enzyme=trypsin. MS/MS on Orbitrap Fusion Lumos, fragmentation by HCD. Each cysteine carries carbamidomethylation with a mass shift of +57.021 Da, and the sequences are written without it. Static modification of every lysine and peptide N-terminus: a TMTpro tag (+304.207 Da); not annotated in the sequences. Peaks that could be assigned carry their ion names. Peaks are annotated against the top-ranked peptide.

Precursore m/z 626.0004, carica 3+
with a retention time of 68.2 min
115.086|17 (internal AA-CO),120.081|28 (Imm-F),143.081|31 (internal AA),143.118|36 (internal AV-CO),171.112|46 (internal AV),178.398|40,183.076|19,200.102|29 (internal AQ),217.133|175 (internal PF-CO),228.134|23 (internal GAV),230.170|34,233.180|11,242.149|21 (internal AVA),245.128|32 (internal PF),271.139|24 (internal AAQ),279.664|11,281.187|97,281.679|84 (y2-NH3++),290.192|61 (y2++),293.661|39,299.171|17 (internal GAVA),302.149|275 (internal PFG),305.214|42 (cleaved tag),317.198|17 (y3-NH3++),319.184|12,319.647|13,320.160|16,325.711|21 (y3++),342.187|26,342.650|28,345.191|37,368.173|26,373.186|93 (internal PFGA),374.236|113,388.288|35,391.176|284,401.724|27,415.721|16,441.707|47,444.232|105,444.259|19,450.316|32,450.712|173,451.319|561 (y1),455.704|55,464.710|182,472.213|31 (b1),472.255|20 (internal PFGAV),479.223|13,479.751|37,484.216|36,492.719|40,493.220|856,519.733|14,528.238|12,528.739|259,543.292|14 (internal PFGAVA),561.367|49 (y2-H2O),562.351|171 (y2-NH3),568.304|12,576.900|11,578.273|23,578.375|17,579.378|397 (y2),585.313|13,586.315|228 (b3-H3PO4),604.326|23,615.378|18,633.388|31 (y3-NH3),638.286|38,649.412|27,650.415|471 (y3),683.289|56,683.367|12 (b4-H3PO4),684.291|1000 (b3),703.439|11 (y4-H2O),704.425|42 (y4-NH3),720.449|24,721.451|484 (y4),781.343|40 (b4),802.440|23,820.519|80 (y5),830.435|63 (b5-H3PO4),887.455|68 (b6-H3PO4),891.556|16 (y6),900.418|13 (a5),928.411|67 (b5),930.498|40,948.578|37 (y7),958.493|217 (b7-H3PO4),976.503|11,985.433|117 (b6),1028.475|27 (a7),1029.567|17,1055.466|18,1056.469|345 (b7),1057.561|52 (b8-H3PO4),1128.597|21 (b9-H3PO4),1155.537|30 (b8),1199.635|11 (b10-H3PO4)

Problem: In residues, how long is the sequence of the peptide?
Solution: 12 residues.

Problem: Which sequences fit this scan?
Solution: S[+79.9663]PDPFGAVAAQK, 0.99